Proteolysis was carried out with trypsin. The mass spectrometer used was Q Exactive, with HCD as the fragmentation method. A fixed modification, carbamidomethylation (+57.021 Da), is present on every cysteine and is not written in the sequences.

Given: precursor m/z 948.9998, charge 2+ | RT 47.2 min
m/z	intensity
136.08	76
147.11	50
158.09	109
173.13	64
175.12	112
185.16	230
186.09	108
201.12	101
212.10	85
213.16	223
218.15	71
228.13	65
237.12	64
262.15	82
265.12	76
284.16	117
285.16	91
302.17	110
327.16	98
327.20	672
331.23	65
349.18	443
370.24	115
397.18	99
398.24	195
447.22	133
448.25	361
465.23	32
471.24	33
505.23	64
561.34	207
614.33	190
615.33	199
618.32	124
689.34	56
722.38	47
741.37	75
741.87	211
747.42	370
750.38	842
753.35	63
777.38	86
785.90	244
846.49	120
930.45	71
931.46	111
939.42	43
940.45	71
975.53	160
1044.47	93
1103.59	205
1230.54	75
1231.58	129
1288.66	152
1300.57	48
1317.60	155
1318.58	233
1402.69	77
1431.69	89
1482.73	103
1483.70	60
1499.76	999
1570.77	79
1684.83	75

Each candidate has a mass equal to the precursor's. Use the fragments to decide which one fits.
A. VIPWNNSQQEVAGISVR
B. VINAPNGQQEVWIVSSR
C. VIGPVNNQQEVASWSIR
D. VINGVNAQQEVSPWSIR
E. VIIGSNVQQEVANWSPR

B
The number of matched b and y ions is 3 for A, 16 for B, 4 for C, 7 for D and 3 for E.

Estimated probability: 0.99
Assignments: y_1-NH3 at 158.09, y_1 at 175.12, a_2 at 185.16, internal NA at 186.09, internal PN at 212.10, b_2 at 213.16, internal IN at 228.13, y_2 at 262.15, b_3 at 327.20, y_3 at 349.18, a_4 at 370.24, internal NAPN at 397.18, b_4 at 398.24, y_4 at 448.25, y_5 at 561.34, y_13-H2O^2 at 741.37, y_13-NH3^2 at 741.87, y_6 at 747.42, y_13^2 at 750.38, b_8-NH3 at 777.38, y_14^2 at 785.90, y_7 at 846.49, y_8 at 975.53, y_9 at 1103.59, y_11 at 1288.66, y_13-NH3 at 1482.73, y_13 at 1499.76